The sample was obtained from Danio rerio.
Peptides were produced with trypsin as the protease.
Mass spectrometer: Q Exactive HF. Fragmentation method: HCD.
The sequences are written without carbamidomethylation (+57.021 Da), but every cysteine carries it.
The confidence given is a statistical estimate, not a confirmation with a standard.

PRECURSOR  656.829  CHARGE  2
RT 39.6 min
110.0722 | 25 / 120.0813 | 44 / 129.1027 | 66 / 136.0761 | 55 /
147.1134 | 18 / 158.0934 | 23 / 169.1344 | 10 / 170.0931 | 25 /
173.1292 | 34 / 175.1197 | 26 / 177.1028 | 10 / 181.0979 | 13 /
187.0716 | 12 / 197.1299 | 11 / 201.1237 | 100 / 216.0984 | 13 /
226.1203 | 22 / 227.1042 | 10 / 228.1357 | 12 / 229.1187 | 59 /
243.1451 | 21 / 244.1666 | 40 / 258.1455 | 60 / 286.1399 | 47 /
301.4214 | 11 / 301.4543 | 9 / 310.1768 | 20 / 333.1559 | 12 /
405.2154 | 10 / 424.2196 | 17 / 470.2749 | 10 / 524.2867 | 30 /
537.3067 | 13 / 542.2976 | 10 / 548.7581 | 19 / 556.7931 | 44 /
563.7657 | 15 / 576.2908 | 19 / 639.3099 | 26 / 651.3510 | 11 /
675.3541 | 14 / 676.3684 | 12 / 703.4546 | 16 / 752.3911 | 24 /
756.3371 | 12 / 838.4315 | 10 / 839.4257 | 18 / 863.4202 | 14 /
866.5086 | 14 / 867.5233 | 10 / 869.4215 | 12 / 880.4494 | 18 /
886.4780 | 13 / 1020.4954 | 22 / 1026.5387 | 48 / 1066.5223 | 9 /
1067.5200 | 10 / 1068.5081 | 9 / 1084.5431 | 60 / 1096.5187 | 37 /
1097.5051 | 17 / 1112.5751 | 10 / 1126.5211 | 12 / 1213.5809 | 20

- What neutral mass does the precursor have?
  With 1.00728 as the proton mass, (m/z − 1.00728) × 2 = 1311.643 Da.

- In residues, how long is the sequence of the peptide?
  11 residues.

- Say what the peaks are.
  120.0813 = imm F | 136.0761 = imm Y | 201.1237 = a2 | 229.1187 = b2 | 258.1455 = a3 | 286.1399 = b3 | 310.1768 = y2 | 333.1559 = internal GFQ | 424.2196 = y3 | 470.2749 = internal NINK | 537.3067 = y4 | 651.3510 = y5 | 752.3911 = y6 | 863.4202 = y7-17 | 880.4494 = y7 | 1066.5223 = y9-18 | 1067.5200 = y9-17 | 1084.5431 = y9 | 1213.5809 = y10

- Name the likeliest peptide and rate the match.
  VEGFQTNINKY 0.99

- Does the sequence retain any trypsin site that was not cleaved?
  Yes, 1: after K10.

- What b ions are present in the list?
  b2 and b3.

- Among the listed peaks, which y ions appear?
  y2, y3, y4, y5, y6, y7, y9 and y10.

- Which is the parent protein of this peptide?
  Proteasome activator complex subunit 2 (psme2, Q9PUC4), residues 162 to 172.